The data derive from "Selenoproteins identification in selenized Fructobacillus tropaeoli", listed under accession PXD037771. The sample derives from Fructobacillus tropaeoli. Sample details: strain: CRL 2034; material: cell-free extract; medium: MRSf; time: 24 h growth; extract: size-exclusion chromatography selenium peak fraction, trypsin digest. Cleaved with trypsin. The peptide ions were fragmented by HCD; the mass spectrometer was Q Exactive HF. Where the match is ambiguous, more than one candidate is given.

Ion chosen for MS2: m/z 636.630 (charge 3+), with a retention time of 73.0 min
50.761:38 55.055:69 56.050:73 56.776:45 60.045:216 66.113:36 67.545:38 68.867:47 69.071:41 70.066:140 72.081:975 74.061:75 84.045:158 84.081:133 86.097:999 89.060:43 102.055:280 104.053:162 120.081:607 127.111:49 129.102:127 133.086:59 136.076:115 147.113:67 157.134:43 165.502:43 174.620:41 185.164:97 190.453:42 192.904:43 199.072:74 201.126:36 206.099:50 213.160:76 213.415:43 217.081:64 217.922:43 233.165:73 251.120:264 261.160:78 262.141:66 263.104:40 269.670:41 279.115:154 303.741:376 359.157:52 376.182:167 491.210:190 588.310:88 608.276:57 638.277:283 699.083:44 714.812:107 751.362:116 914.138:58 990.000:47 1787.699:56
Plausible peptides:
#1 MFITDFSSEVLFDNDK | 99%
Modifications: none; Elemental formula: C86H126N18O29S; Share of listed intensity explained: 74%; Bonds covered: 8 of 15; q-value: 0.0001; Measured neutral mass: 1906.868 Da; Residues whose order the peaks leave open: M1-F2, I3-D5, F6-V10
Identified fragments:
| m/z | ion |
|---|---|
| 86.097 | immonium L/I |
| 72.081 | immonium V |
| 120.081 | immonium F |
| 638.277 | y5 |
| 102.055 | immonium E |
| 251.120 | a2 |
| 60.045 | immonium S |
| 491.210 | y4 |
| 376.182 | y3 |
| 104.053 | immonium M |
| 84.045 | immonium E-H2O |
| 279.115 | b2 |
| 84.081 | immonium K-NH3 |
| 129.102 | y1-H2O |
| 751.362 | y6 |
| 185.164 | int. VL-CO |
| 261.160 | int. FI |
| 213.160 | int. VL |
| 74.061 | y1(2+) |
| 199.072 | int. TD-H2O |
| 233.165 | int. FI-CO |
| 147.113 | y1 |
| 262.141 | y2 |
| 217.081 | int. TD |
| 608.276 | b5 |
| 359.157 | y3-NH3 |
| 263.104 | int. DF |